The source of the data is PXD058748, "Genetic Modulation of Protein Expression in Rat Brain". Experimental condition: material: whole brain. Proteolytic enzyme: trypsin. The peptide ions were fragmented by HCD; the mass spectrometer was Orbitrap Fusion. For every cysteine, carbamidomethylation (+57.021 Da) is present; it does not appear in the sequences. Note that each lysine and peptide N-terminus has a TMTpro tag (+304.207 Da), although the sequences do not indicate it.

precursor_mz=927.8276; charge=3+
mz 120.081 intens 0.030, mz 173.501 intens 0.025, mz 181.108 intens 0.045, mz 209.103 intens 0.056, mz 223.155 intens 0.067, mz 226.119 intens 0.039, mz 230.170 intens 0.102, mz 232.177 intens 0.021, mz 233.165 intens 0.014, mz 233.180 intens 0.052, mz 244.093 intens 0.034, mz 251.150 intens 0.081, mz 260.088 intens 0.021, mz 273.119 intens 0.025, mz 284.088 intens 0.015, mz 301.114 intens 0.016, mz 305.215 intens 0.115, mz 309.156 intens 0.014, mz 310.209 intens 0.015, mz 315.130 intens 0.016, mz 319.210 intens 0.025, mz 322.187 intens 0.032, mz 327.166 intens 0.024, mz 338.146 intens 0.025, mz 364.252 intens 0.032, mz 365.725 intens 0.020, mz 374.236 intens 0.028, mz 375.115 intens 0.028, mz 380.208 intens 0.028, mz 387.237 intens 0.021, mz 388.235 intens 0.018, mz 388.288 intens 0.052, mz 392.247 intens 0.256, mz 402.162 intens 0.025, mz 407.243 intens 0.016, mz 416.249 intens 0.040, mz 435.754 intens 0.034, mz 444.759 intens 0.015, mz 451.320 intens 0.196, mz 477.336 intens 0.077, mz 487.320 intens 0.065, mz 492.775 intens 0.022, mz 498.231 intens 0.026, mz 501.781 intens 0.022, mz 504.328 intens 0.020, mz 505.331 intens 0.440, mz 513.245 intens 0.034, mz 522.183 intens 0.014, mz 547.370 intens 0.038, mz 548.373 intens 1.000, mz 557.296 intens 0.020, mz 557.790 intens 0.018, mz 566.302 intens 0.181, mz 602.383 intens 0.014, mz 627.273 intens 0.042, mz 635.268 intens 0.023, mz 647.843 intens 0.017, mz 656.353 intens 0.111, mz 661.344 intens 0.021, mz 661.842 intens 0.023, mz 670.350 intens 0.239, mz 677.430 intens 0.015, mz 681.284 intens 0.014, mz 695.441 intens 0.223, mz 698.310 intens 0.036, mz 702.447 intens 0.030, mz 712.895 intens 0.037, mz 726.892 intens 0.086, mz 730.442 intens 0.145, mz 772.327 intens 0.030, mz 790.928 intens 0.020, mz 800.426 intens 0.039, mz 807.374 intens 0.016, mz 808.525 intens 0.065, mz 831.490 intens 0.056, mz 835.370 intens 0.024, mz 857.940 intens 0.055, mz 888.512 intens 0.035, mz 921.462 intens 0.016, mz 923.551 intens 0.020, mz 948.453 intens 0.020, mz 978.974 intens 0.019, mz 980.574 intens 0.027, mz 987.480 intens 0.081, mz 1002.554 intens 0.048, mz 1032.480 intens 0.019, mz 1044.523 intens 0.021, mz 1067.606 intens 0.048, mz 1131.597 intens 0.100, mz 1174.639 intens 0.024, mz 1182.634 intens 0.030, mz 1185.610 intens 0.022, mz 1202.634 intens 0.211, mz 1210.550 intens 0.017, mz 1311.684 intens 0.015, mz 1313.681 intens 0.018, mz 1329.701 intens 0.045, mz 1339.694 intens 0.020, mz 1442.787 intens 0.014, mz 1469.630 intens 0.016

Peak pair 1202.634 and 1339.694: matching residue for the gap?
That is a gap of 137.060, so it matches histidine (H) (residue mass 137.059).

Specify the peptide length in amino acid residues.
Peptide length = 20 residues.

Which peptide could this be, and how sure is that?
SLPQTGNEAHLFDSGDIFPK [near certain]

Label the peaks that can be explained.
120.081 imm(F), 181.108 internal AH-CO, 209.103 internal AH, 223.155 internal HL-CO, 226.119 internal PQ, 244.093 internal NE, 251.150 internal HL, 260.088 internal DSG, 273.119 internal TGN, 301.114 internal GNE, 305.215 cleaved tag, 309.156 internal PQT-H2O, 315.130 internal NEA, 322.187 internal AHL, 327.166 internal PQT, 338.146 internal EAH, 364.252 a1, 375.115 internal DSGD, 392.247 b1, 402.162 internal TGNE, 451.320 y1, 477.336 a2, 487.320 b2-H2O, 498.231 internal PQTGN, 505.331 b2, 513.245 internal HLFD, 548.373 y2, 602.383 b3, 627.273 internal PQTGNE, 656.353 y9-H2O++, 661.344 b10-H2O++, 661.842 b10-NH3++, 670.350 b10++, 677.430 y3-H2O, 695.441 y3, 702.447 a4, 712.895 y10-H2O++, 726.892 b11++, 730.442 b4, 800.426 b12++, 808.525 y4, 831.490 b5, 857.940 b13++, 888.512 b6, 921.462 b15-NH3++, 923.551 y5, 978.974 b16-NH3++, 980.574 y6, 987.480 b16++, 1002.554 b7, 1067.606 y7, 1131.597 b8, 1174.639 a9, 1182.634 y8, 1185.610 b9-NH3, 1202.634 b9, 1311.684 y9-H2O, 1329.701 y9, 1339.694 b10, 1442.787 y10

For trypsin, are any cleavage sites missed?
No.

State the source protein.
WASH complex subunit 2 (Washc2, Q80X08), residues 1107 to 1126 (other genes whose proteins hold it: 2).

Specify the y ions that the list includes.
y1, y2, y3, y4, y5, y6, y7, y8, y9 and y10.